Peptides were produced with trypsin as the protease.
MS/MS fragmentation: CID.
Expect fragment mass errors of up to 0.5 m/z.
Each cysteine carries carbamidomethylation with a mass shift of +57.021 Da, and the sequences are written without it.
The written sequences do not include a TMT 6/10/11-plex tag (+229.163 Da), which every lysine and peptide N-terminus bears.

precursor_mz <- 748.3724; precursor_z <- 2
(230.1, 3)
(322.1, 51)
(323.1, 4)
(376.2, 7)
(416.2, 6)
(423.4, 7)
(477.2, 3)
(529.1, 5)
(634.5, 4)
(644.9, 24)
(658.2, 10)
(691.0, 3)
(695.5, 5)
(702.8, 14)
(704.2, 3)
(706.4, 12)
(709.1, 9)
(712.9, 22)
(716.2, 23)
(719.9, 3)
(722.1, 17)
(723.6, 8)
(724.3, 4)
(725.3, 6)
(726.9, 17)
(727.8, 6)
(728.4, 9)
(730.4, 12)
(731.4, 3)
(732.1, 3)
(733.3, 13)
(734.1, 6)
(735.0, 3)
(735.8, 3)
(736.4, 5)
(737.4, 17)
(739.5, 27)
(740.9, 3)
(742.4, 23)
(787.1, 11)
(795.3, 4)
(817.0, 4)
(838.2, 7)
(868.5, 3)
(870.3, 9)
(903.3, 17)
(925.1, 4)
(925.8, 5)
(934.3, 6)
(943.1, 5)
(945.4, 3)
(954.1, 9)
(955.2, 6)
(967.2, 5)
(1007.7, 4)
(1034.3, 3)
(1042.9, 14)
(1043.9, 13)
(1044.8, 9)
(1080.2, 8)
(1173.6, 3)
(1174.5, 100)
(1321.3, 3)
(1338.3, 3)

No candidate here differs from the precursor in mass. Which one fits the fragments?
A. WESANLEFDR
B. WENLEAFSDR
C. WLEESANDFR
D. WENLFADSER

Answer: C
b and y ions that find a matching peak: 4 for A, 4 for B, 12 for C and 4 for D.

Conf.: very strong, 99%
Peak labels:
| m/z | ion |
|---|---|
| 322.1 | y2 |
| 416.2 | b1 |
| 529.1 | b2 |
| 658.2 | b3 |
| 709.1 | y6 |
| 739.5 | precursor-H2O(2+) |
| 787.1 | b4 |
| 838.2 | y7 |
| 945.4 | b6 |
| 967.2 | y8 |
| 1080.2 | y9 |
| 1174.5 | b8 |
| 1321.3 | b9 |